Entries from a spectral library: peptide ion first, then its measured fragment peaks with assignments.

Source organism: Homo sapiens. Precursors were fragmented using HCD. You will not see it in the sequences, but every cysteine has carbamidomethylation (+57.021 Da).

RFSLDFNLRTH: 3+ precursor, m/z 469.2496
103.0547 [2%],
107.9672 [2%],
110.0716 [30%] imm(H),
111.1171 [2%],
112.0872 [4%] imm(R-NH3),
120.0810 [100%] imm(F),
129.1022 [2%],
136.0758 [2%],
156.0768 [26%] y1,
157.1085 [3%],
217.0972 [2%] int(FS-H2O),
217.1335 [2%],
229.1186 [2%] int(LD),
235.1078 [4%] int(FS),
239.1141 [2%] y2-H2O,
239.1619 [2%],
257.1240 [5%] y2,
259.1556 [3%],
262.1179 [3%] int(FN),
263.6587 [3%] y4^2+,
276.1663 [3%],
304.1768 [3%] b2,
309.2038 [3%],
363.2134 [2%] a3,
373.1979 [3%] b3-H2O,
385.7003 [3%] y6-NH3^2+,
389.2509 [3%],
391.2086 [15%] b3,
394.2135 [8%] y6^2+,
413.2249 [13%] y3,
423.2105 [2%],
463.2475 [2%] p-H2O^3+,
463.5744 [6%] p-NH3^3+,
476.2979 [6%] a4,
503.2937 [2%],
504.2929 [13%] b4,
509.2830 [2%] y4-NH3,
526.3090 [17%] y4,
536.2941 [3%],
547.3354 [4%],
575.3113 [2%] b9^2+,
575.8121 [3%],
602.2938 [4%] b5-NH3,
603.8272 [2%],
611.8381 [5%],
619.3195 [59%] b5,
623.3230 [4%] y5-NH3,
625.8366 [2%] b10^2+,
626.3351 [2%] b10^2+ 13C,
640.3524 [20%] y5,
651.3207 [6%],
766.3891 [7%] b6,
783.4182 [1%],
787.4191 [5%] y6,
880.4307 [5%] b7,
902.4464 [3%] y7
How sure: 99%

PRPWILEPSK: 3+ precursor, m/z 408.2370
110.0715 [1%],
120.0809 [1%],
129.1026 [12%] y1-H2O,
130.0654 [10%],
130.0865 [7%] y1-NH3,
136.0759 [2%],
147.1130 [14%] y1,
157.0974 [3%] y3-H2O^2+,
159.0919 [2%] imm(W),
173.1286 [2%],
175.1189 [2%],
181.0973 [1%],
185.0906 [4%] int(PS),
185.1044 [1%],
185.1650 [1%],
194.1291 [5%],
195.1134 [5%],
198.1276 [5%],
199.1082 [2%],
199.1810 [3%] int(IL-CO),
203.1027 [3%],
209.0927 [2%],
212.1409 [1%],
215.1395 [8%] int(LE-CO),
216.1342 [6%] y2-H2O,
227.1753 [2%] int(IL),
234.1451 [16%] y2,
237.1350 [2%] b2-NH3,
243.1340 [10%] int(LE),
244.1324 [2%],
254.1615 [28%] b2,
256.1444 [4%] int(PW-CO),
269.1501 [3%] b4^2+,
284.1396 [11%] int(PW),
294.1809 [1%],
295.1767 [2%],
299.1396 [3%],
311.6952 [9%],
313.1875 [12%] y3-H2O,
325.6927 [2%] b5^2+,
331.1981 [100%] y3,
368.2414 [2%],
369.2293 [3%],
382.2342 [1%] b6^2+,
397.2256 [2%] int(PWI),
424.2179 [2%],
425.2644 [4%],
442.2303 [34%] y4-H2O,
460.2410 [12%] y4,
480.3310 [1%],
485.2734 [1%] y8^2+,
492.2933 [4%],
493.3254 [4%],
509.2997 [11%] a4,
521.3217 [6%],
537.2946 [85%] b4,
555.3167 [2%] y5-H2O,
573.3250 [50%] y5,
622.3831 [14%] a5,
629.3986 [1%],
650.3782 [46%] b5,
686.4106 [7%] y6,
763.4610 [9%] b6,
892.5049 [3%] b7
How sure: 99%

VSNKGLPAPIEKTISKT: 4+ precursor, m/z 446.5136
102.0545 [7%] y1-H2O,
110.0711 [8%],
120.0648 [9%] y1,
120.0801 [8%],
129.1019 [70%],
132.1015 [8%],
136.0754 [7%],
141.1019 [24%],
159.1120 [7%] a2,
169.0965 [26%] b2-H2O,
173.1269 [7%] int(IS-CO),
182.0809 [22%],
183.1485 [23%] int(LP-CO),
187.1069 [10%] b2,
201.1228 [10%] int(IS),
202.0813 [45%] int(SN),
211.1438 [13%] int(LP),
216.1315 [11%] int(SK),
226.1183 [7%],
245.1853 [45%],
269.1603 [6%],
270.1441 [7%],
286.1810 [41%],
287.1709 [10%],
297.1554 [38%],
298.1400 [8%],
299.1721 [7%],
315.1651 [64%],
334.7086 [10%],
335.1900 [11%] y3,
339.5356 [16%] y9^3+,
340.1837 [7%] int(PIE),
342.2182 [9%],
348.7021 [7%] b7^2+,
356.2170 [7%],
395.5665 [25%] y11^3+,
425.8271 [10%],
428.2487 [6%],
437.2646 [7%],
438.2379 [7%],
449.2727 [35%],
472.2866 [31%],
486.2644 [17%] b5,
499.7918 [15%] y9-H2O^2+,
500.2817 [25%],
508.8011 [100%] y9^2+,
544.3205 [17%] y10^2+,
546.2720 [10%],
549.3220 [13%] y5,
561.9915 [24%] y16^3+,
569.3328 [10%],
592.8460 [39%] y11^2+,
597.3315 [6%],
598.3346 [12%],
599.3483 [43%] b6,
668.3716 [17%],
677.4166 [7%] y6,
687.3990 [9%],
711.4182 [10%],
806.4598 [26%] y7,
897.5390 [8%],
919.5410 [10%] y8,
1016.5933 [28%] y9,
1218.7722 [7%]
How sure: 99%

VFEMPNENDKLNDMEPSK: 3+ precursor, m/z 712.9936
147.1130 [28%] y1,
167.0823 [8%] int(PS-H2O),
175.1192 [27%],
184.1088 [7%] int(PN-CO),
185.0924 [23%] int(PS),
195.0764 [24%],
199.0903 [8%],
201.1235 [7%],
207.1133 [12%],
212.1040 [43%] int(PN),
216.1339 [6%] y2-H2O,
219.1495 [100%] a2,
226.1182 [7%],
234.1453 [26%] y2,
247.1442 [57%] b2,
249.0518 [6%],
249.1241 [12%] int(FE-CO),
251.0681 [24%],
251.6633 [6%],
260.1962 [7%],
265.0851 [6%],
277.1178 [29%] int(FE),
313.1527 [6%],
313.1873 [19%] y3-H2O,
315.1662 [8%],
325.1866 [12%],
331.1974 [84%] y3,
341.1468 [8%] int(PNE),
376.1859 [29%] b3,
426.2372 [8%],
471.2911 [43%],
565.2322 [8%],
570.2161 [8%] int(PNEND),
570.3622 [11%],
591.2828 [8%] y5,
642.3378 [7%],
677.3441 [7%],
690.8385 [7%],
699.3491 [12%],
705.3765 [7%],
749.8512 [6%],
767.3406 [11%] y13^2+,
770.3711 [8%],
806.8668 [8%] y14-H2O^2+,
807.3524 [10%] y14-NH3^2+,
807.8706 [11%],
811.3052 [23%],
815.8739 [65%] y14^2+,
820.3566 [8%] y7,
833.4379 [10%],
881.4052 [6%] y15^2+,
882.3892 [11%],
910.3777 [12%],
930.4636 [8%],
933.4511 [20%] y8,
946.4283 [11%],
965.4775 [10%],
966.4632 [8%],
1040.4691 [10%],
1061.5427 [9%] y9,
1094.5153 [8%],
1171.5011 [8%],
1198.5593 [10%],
1300.5431 [20%]
How sure: 99%

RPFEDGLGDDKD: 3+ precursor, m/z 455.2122
120.0816 [9%] imm(F),
127.0511 [5%],
129.1031 [41%],
136.0764 [2%],
143.1187 [6%] int(GL-CO),
171.1138 [3%] int(GL),
171.1499 [4%],
172.0724 [3%],
173.0564 [5%] int(DG),
175.1199 [3%],
183.1143 [4%],
209.0932 [4%],
226.1198 [20%],
237.1356 [2%] b2-NH3,
240.1355 [3%],
244.1304 [16%] y2-H2O,
244.1671 [3%],
246.6015 [3%] y4^2+,
249.1248 [3%] int(FE-CO),
254.1625 [20%] b2,
262.1411 [16%] y2,
275.1123 [3%] y5^2+,
277.1199 [3%] int(FE),
298.9422 [3%],
323.1349 [6%],
335.2093 [3%],
336.1554 [4%],
351.6657 [4%] b6^2+,
357.6774 [2%],
359.1574 [5%] y3-H2O,
371.0037 [4%],
376.1979 [3%],
377.1685 [28%] y3,
380.1583 [9%],
383.2190 [4%] b3-H2O,
385.2058 [7%],
385.7061 [7%],
398.1675 [5%],
401.2316 [16%] b3,
416.1807 [3%] int(GDDK),
447.7367 [2%],
465.9584 [8%],
469.2953 [4%],
492.1971 [8%] y4,
502.2779 [3%] a4,
530.2747 [11%] b4,
531.2078 [5%] y5-H2O,
549.2181 [67%] y5,
577.3351 [6%],
578.2826 [3%],
627.2927 [4%] b5-H2O,
628.2783 [4%] b5-NH3,
645.3013 [22%] b5,
662.3015 [4%] y6,
674.3283 [5%] a6,
684.3134 [9%] b6-H2O,
702.3243 [100%] b6,
714.3461 [3%],
719.3292 [4%] y7,
769.4072 [3%],
787.4094 [4%] a7,
815.4139 [5%] b7,
889.5001 [2%],
890.5020 [19%]
How sure: 99%